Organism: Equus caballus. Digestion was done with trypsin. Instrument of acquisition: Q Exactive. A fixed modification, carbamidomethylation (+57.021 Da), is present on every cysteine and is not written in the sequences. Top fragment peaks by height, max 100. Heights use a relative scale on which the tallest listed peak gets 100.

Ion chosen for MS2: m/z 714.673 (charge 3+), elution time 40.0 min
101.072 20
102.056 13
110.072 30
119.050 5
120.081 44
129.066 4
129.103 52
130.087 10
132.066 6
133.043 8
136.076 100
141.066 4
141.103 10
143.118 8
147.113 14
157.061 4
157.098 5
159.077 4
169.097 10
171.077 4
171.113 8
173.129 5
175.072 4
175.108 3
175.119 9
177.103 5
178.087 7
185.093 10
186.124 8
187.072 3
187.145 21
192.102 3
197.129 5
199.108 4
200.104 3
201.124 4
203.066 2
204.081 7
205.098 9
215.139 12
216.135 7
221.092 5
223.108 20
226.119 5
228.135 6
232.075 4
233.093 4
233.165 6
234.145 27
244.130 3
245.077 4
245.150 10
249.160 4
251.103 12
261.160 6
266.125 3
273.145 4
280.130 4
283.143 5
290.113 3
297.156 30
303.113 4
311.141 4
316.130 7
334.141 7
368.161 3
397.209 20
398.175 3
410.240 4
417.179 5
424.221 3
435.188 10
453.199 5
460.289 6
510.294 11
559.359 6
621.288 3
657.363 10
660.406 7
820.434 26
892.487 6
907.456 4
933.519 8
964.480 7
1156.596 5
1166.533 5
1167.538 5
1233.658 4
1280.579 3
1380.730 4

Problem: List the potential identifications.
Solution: YSTTPAQLNSDGSYFLYSK
Confidence in the match: 99%
Other contenders: none

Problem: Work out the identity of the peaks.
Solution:
Q immonium	101.072
F immonium	120.081
y1-18	129.103
y1-17	130.087
Y immonium	136.076
int PA-28	141.103
y1	147.113
int PA	169.097
int SD-28	175.072
y3(2+)	199.108
int AQ	200.104
int SD	203.066
y2-18	216.135
a2	223.108
int LN	228.135
b2-18	233.093
int FL-28	233.165
y2	234.145
b2	251.103
int FL	261.160
int YF-28	283.143
int PAQ	297.156
int YF	311.141
b3-18	334.141
y3	397.209
int SYF	398.175
int PAQL	410.240
int YFL	424.221
b4-18	435.188
b4	453.199
y4	510.294
b6	621.288
y5	657.363
y6	820.434
y7	907.456
y8	964.480
y10	1166.533
y10+i	1167.538
y11	1280.579

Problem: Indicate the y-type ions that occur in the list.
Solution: y1, y2, y3, y4, y5, y6, y7, y8, y10 and y11.

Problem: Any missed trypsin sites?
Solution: None.